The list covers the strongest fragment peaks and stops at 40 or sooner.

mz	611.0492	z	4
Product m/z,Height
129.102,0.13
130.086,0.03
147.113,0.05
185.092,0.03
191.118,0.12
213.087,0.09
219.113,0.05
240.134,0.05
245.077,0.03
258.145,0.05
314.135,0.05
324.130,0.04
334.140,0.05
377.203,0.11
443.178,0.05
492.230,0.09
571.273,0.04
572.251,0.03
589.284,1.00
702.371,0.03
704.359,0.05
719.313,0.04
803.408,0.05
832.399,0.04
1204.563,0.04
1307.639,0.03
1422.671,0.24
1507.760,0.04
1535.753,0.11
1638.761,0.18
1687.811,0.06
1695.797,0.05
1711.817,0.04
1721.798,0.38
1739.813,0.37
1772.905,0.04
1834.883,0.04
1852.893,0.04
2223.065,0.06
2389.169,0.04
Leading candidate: AFDEKLFTFHADICTLPDTEK (99%)
Modifications: none
Elemental formula: C111H165N25O35S
Explained intensity: 91%
Neutral mass: 2440.168 Da
Order not shown by the fragments: A1-F2, E4-L6, F7-A11, T19-E20
Annotated peaks: 129.102 y1-18; 130.086 y1-17; 147.113 y1; 185.092 int. PD-28; 191.118 a2; 213.087 int. PD; 219.113 b2; 245.077 int. DE; 258.145 y2-18; 314.135 int. PDT; 324.130 int. HAD; 334.140 b3; 377.203 y3; 443.178 int. PDTE; 492.230 y4; 571.273 y5-18; 572.251 y5-17; 589.284 y5; 702.371 y6; 704.359 b6; 803.408 y7; 1307.639 b11; 1422.671 b12; 1507.760 a13; 1535.753 b13; 1638.761 b14; 1711.817 a15; 1721.798 b15-18; 1739.813 b15; 1834.883 b16-18; 1852.893 b16; 2223.065 y19

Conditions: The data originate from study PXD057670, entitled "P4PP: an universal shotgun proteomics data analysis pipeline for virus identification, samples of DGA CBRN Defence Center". Recorded for this sample: strain: Vero; material: cell culture supernatant; extract: SP3 bead-based trypsin digest. Enzyme used for proteolysis: trypsin. Data were collected on Q Exactive.